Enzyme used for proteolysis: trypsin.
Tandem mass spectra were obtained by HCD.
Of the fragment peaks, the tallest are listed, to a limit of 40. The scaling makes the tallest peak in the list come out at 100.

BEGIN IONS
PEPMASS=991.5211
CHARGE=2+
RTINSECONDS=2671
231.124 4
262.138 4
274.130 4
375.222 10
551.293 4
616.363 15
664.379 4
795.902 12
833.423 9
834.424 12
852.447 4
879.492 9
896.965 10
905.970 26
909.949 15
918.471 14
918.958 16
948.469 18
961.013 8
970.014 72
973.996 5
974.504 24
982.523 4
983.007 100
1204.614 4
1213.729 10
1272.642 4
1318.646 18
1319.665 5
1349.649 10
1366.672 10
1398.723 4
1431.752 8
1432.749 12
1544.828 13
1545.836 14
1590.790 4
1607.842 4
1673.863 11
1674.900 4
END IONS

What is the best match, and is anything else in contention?
(carb)-KHELLNSTREDLQLDK
Match probability: 99%

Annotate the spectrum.
y2 at 262.138 | y3 at 375.222 | b4 at 551.293 | y5 at 616.363 | b5 at 664.379 | b13-NH3^2+ at 795.902 | b14-NH3^2+ at 852.447 | y15-H2O^2+ at 896.965 | y15^2+ at 905.970 | b15-NH3^2+ at 909.949 | b15^2+ at 918.471 | precursor-H2O^2+ at 982.523 | precursor-NH3^2+ at 983.007 | y10 at 1204.614 | y11 at 1318.646 | b11-NH3 at 1349.649 | b11 at 1366.672 | y12 at 1431.752 | y12 iso1 at 1432.749 | y13 at 1544.828 | y13 iso1 at 1545.836 | b13-NH3 at 1590.790 | b13 at 1607.842 | y14 at 1673.863

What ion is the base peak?
The peak at m/z 983.007 is precursor-NH3^2+: the whole peptide after loss of ammonia.

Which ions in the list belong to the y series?
y2, y3, y5, y10, y11, y12, y13, y14 and y15.